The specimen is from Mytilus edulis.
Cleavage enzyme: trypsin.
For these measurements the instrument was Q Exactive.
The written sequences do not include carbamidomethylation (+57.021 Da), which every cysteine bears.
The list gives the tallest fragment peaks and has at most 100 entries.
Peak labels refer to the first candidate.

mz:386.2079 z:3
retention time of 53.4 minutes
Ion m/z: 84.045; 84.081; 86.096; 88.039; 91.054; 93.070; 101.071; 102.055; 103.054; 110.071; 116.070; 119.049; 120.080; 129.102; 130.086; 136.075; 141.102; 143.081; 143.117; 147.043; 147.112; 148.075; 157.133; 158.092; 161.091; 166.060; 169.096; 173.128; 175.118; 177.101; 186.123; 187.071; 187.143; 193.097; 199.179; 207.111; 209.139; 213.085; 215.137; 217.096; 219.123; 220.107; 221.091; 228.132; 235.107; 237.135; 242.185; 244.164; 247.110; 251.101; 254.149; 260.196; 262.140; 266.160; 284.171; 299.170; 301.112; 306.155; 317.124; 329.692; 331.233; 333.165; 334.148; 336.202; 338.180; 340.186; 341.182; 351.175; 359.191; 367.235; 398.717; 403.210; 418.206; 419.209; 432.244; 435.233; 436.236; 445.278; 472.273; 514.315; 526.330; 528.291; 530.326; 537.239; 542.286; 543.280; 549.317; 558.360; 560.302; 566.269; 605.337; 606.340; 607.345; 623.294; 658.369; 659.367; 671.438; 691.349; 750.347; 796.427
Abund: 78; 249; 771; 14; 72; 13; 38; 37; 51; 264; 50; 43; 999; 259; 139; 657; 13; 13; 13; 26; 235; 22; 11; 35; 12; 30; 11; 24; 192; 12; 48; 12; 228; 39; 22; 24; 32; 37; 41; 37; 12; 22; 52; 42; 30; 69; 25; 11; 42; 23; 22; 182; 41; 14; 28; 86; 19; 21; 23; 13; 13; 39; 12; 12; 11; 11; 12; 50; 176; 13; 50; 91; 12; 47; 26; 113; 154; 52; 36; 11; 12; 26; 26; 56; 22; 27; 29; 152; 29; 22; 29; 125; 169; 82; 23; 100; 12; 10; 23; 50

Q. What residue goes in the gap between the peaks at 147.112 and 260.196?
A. Gap of 113.084 observed, consistent with residue mass 113.084 for leucine or isoleucine (L/I).

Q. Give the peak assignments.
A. immonium F at 120.080, immonium L/I at 86.096, immonium H at 110.071, y1-H2O at 129.102, immonium K-NH3 at 84.081, y1 at 147.112, y2 at 260.196, y1-NH3 at 130.086, y6 at 659.367, y8^3 at 299.170, immonium Q-NH3 at 84.045, int. NVH at 351.175, y7 at 796.427, y7^2 at 398.717, immonium Q at 101.071, y5 at 560.302, y5-NH3 at 543.280, y4 at 432.244, y2-H2O at 242.185, y5-H2O at 542.286, int. QGD at 301.112, immonium D at 88.039, int. VHV at 336.202

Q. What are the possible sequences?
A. FNVHVQGDLK [99%]